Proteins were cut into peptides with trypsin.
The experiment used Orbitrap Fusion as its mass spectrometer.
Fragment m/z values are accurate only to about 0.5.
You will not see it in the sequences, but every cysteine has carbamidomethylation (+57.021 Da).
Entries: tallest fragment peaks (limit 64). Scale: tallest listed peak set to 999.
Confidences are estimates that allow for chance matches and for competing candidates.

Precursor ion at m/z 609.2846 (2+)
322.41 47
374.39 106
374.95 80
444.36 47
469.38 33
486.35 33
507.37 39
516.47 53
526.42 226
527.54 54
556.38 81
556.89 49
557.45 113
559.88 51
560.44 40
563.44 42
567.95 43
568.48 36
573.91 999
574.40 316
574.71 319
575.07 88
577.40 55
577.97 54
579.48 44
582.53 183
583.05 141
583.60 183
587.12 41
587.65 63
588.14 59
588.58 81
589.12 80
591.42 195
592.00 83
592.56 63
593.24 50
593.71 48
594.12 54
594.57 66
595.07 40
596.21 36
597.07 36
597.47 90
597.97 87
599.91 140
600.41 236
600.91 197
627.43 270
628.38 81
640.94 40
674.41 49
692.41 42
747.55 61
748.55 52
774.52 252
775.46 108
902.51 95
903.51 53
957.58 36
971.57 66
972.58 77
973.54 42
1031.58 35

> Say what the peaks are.
574.40	b5-NH3
627.43	y5
774.52	y6
600.41	precursor-H2O(2+)
591.42	b5
775.46	y6 M+1
902.51	y7
628.38	y5 M+1
903.51	y7 M+1
444.36	b4
322.41	y2
1031.58	y8
469.38	y3

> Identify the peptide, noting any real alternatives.
1. VSEQFSAM[Oxidation]FR, probability 0.99

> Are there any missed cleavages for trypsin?
None.

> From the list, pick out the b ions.
b4 and b5.

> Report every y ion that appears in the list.
y2, y3, y5, y6, y7 and y8.